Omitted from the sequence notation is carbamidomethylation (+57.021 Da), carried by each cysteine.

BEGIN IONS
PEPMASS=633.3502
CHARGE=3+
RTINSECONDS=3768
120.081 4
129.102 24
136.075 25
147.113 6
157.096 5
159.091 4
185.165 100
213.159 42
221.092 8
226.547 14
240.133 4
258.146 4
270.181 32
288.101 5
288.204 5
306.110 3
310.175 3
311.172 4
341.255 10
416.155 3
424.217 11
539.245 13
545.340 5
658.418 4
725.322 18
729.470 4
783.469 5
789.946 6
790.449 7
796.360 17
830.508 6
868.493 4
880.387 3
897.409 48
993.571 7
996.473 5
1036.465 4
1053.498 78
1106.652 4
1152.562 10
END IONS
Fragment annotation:
288.20 y2
545.34 y4
658.42 y5
830.51 y7
993.57 y8
1106.65 y9
789.95 y13 2+
221.09 b2
1152.56 b10-NH3
136.08 immonium Y
790.45 y13 2+ 13C
Ranked matches:
1. YGVTQDKLYTAIKELR (prob. 90%)
Modified residues: none
Formula: C86H140N22O26
Mass error: -1.1 ppm
Share of listed intensity explained: 15%
Bond coverage: 8 of 15
Protein: ATPase with chaperone activity, ATP-binding subunit (Ferpe_0227, H9UA35)
Location: 135-150
Likely also present: IVGVTAWDNYK, 2+, precursor 633.33. Ions: y1 147.11, b2 213.16, b3 270.18, y2 310.18, y3 424.22, y4 539.25, y5 725.32, y6 796.36, y7 897.41, y8 996.47, y9 1053.50

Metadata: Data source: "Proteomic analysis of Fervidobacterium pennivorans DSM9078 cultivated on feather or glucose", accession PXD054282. Biological source: Fervidobacterium pennivorans DSM 9078. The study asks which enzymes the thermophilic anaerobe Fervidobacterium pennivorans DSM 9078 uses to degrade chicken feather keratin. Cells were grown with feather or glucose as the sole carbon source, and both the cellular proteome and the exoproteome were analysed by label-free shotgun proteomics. Digestion protease: trypsin. These spectra were measured on Orbitrap Exploris 480.